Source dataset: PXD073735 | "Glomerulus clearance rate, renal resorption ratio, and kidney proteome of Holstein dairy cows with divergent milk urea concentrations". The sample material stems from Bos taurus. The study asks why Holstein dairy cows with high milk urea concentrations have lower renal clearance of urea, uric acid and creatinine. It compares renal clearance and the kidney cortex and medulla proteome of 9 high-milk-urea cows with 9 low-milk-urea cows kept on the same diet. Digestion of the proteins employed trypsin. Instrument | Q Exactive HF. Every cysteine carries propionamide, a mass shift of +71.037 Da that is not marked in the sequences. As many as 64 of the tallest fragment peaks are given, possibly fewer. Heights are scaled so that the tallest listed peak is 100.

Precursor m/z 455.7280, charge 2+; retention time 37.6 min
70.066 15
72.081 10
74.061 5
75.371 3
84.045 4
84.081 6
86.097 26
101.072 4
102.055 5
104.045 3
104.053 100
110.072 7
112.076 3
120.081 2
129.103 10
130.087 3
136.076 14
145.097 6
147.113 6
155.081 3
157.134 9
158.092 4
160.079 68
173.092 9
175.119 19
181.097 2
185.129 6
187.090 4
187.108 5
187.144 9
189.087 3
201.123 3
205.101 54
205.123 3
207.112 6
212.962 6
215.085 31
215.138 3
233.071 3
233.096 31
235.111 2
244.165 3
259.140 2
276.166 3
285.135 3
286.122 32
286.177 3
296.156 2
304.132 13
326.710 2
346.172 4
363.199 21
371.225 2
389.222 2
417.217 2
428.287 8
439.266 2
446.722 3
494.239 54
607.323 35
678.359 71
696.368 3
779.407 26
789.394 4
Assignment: MTALMSTR (99%)
Modifications: none | Formula: C36H67N11O12S2 | Theoretical neutral mass: 909.4412 Da | Mass error: +0.3 ppm | Explained intensity: 71% | Bonds covered: 7 of 7 | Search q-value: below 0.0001 | Protein: Hydroxyproline dehydrogenase (PRODH2, A6QQ74) | Residues: 161-168 | Species: Bos taurus | Precursor neutral mass: 909.441 Da | Stretches of unproven order: none
Peak identities: y1 at 175.119; y2 at 276.166; y3 at 363.199; y4 at 494.239; y5 at 607.323; y6 at 678.359; y7 at 779.407; b2 at 233.096; b3 at 304.132; b4 at 417.217; y1-NH3 at 158.092; y2-NH3 at 259.140; y3-NH3 at 346.172; b2-H2O at 215.085; b3-H2O at 286.122; a2 at 205.101; a4 at 389.222; parent-H2O++ at 446.722; internal TA-CO at 145.097; internal TA-H2O at 155.081; internal AL-CO at 157.134; internal TA at 173.092; internal AL at 185.129; internal ST at 189.087; internal TAL at 286.177; immonium T at 74.061; immonium L/I at 86.097; immonium M at 104.053